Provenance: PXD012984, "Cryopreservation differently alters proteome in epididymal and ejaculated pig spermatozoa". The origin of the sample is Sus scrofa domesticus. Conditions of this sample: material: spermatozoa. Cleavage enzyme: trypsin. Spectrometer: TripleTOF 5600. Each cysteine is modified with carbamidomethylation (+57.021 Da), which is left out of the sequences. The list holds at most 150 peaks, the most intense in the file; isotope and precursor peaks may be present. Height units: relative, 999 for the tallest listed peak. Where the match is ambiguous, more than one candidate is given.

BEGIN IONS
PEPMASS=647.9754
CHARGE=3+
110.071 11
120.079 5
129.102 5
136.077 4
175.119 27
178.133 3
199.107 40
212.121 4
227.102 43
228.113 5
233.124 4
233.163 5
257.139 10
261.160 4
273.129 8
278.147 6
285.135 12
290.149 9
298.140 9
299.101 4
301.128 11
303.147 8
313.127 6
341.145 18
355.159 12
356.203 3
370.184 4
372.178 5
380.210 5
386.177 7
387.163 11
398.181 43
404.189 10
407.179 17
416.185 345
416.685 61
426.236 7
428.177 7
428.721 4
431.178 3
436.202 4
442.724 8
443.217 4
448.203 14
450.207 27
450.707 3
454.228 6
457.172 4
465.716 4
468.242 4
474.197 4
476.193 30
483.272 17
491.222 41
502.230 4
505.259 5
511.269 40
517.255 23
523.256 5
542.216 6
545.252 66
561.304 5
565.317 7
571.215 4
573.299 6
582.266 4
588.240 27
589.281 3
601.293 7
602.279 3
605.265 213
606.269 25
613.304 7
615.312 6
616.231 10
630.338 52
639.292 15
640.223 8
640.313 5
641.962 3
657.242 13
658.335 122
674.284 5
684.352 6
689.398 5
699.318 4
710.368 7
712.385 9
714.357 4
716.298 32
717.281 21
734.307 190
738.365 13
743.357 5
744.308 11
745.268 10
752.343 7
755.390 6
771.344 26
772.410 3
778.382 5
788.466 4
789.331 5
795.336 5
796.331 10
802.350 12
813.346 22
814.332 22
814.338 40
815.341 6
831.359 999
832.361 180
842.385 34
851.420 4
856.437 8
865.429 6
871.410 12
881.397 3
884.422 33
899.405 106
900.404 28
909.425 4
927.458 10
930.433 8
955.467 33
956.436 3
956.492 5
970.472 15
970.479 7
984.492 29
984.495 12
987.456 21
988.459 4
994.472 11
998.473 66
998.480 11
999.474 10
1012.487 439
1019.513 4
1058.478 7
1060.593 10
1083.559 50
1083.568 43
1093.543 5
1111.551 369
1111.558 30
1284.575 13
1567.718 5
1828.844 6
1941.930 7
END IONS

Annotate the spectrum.
831.36 (y7); 1012.49 (b9); 416.19 (y7++); 605.27 (y5); 734.31 (y6); 832.36 (y7 isotope); 658.34 (b5); 545.25 (int PYHF); 416.69 (y7++ isotope); 630.34 (a5); 1083.56 (a10); 227.10 (int PE); 398.18 (int PYH); 491.22 (y4); 511.27 (b4); 199.11 (int PE-CO); 955.47 (b8); 884.42 (b7); 716.30 (y6-H2O); 1111.56 (b10); 175.12 (y1); 588.24 (y5-NH3); 771.34 (int PYHFPE); 606.27 (y5 isotope); 813.35 (y7-H2O); 814.33 (y7-NH3); 717.28 (y6-NH3); 987.46 (y9); 341.15 (int PEN); 407.18 (y7-H2O++); 483.27 (a4); 1284.58 (y12); 984.50 (a9); 355.16 (int PEAG); 285.14 (int HF); 301.13 (int YH); 387.16 (y3-NH3); 110.07 (immonium H); 994.47 (b9-H2O); 404.19 (y3); 257.14 (int HF-CO); 298.14 (int PEA); 290.15 (y2); 442.72 (b7++); 930.43 (y8); 856.44 (a7); 1058.48 (y10); 428.18 (int PENS); 386.18 (y3-H2O); 815.34 (y7-NH3 isotope); 755.39 (b6); 454.23 (int PEAGV); 1093.54 (b10-H2O); 120.08 (immonium F); 465.72 (y8++); 988.46 (y9 isotope); 474.20 (y4-NH3); 136.08 (immonium Y)

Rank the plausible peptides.
1. IPYHFPEAGVPENSNDR (secure)

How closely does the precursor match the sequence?
By calculation the m/z is 647.9745, which means an error of +1.4 ppm.

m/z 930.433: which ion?
Peak m/z 930.433 -> y8: the last 8 residues (VPENSNDR), charge 1+.

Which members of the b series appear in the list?
b4, b5, b6, b7, b8, b9 and b10.

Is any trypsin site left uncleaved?
None were missed.